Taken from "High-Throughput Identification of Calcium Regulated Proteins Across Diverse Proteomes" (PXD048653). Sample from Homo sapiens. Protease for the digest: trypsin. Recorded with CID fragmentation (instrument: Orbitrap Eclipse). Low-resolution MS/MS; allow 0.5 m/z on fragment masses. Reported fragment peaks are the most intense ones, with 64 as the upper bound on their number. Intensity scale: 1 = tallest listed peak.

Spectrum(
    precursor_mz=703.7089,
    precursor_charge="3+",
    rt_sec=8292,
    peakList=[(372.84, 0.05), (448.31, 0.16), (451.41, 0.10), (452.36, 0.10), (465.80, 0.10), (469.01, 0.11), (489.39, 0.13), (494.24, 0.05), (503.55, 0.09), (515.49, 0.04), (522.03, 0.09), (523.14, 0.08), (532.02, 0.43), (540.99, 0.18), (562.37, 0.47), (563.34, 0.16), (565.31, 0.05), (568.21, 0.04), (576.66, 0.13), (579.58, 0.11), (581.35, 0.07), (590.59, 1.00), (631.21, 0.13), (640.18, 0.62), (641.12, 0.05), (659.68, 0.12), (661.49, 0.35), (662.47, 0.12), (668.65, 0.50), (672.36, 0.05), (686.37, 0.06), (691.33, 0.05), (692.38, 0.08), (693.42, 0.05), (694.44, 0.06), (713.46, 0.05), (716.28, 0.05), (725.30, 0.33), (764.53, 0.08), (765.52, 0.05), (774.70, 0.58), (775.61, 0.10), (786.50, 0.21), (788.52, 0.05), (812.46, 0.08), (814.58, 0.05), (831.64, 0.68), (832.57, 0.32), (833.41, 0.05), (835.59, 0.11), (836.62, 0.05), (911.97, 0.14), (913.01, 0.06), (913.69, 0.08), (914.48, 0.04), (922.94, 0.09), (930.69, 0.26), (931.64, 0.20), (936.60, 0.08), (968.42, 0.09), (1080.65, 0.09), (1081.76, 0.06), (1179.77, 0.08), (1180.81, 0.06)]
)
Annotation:
m/z 448.31: y3
m/z 562.37: y4
m/z 661.49: y5
m/z 930.69: y8
m/z 465.80: y8^2
m/z 515.49: y9^2
m/z 489.39: b2
m/z 764.53: b4
m/z 835.59: b5
m/z 936.60: b6
m/z 469.01: b6^2
m/z 1080.65: b8
m/z 540.99: b8^2
m/z 1179.77: b9
m/z 590.59: b9^2
m/z 640.18: b10^2
m/z 668.65: b11^2
m/z 725.30: b12^2
m/z 968.42: b16^2
m/z 814.58: y7-17
m/z 532.02: b8-18^2
m/z 631.21: b10-18^2
m/z 659.68: b11-18^2
m/z 774.70: b13^2 or y6
m/z 831.64: y7 or b14^2
m/z 563.34: y4 isotope
m/z 662.47: y5 isotope
m/z 836.62: b5 isotope
m/z 931.64: y8 isotope
m/z 1081.76: b8 isotope
m/z 1180.81: b9 isotope
Top hit: [+304.2071]-AIN[+0.9840]C[+57.0215]ATSGVVGLVNC[+57.0215]LR
Confidence: very high
Modified residues: a TMTpro tag on the N-terminus, deamidation on N3, carbamidomethylation on C4 and carbamidomethylation on C15 | Calculated mass: 2108.1043 Da | Error: +0.3 ppm | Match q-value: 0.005 | Protein: Fatty acid synthase (FASN, P49327) | Protein positions: 1445-1461 | Order not shown by the fragments: A1-I2, N3-C4, S7-G8, C15-L16